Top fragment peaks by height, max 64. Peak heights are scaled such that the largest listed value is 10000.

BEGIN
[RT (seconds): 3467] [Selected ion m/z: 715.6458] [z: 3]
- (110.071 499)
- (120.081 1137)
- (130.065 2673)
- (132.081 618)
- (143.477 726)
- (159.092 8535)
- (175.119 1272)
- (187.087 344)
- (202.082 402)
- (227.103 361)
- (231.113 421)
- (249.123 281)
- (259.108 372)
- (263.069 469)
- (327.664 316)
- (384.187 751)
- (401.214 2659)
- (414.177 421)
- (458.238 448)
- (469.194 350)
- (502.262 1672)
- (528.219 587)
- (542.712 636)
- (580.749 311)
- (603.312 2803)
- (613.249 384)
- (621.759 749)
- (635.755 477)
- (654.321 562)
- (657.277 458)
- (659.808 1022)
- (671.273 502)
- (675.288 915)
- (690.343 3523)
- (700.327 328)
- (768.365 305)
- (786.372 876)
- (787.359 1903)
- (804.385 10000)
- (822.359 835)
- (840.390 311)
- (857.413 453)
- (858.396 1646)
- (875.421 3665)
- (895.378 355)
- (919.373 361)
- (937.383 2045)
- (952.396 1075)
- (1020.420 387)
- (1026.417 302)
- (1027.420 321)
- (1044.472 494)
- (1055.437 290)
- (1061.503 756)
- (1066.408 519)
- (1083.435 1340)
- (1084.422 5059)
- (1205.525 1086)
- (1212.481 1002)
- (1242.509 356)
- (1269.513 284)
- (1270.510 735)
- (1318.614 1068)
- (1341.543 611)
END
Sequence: [+42.0106]-SFHNFFDM[+15.9949]WANSTTPER
Assignment confidence: 0.60
Competing matches: none in contention
Assignments: 804.385: y7, 159.092: immonium W, 1084.422: b8, 875.421: y8, 690.343: y6, 603.312: y5, 401.214: y3, 937.383: b7, 787.359: y7-NH3, 502.262: y4, 858.396: y8-NH3, 175.119: y1, 120.081: immonium F, 675.288: b5, 786.372: y7-H2O, 822.359: b6, 1061.503: y9, 384.187: y3-NH3, 1270.510: b9, 542.712: b8^2, 1341.543: b10, 528.219: b4, 1066.408: b8-H2O, 671.273: b10^2, 110.071: immonium H, 1044.472: y9-NH3, 635.755: b9^2, 263.069: int DM[+15.9949], 657.277: b5-H2O, 857.413: y8-H2O, 414.177: b3, 202.082: int NS, 1020.420: b8-CH4SO, 259.108: b2-H2O, 227.103: int PE, 919.373: b7-H2O, 1242.509: a9, 469.194: b7^2, 249.123: a2

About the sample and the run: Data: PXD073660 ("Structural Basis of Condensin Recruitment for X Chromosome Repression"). Sample from Caenorhabditis elegans. The proteins had been digested by trypsin. Mass spectrometer: Orbitrap Ascend.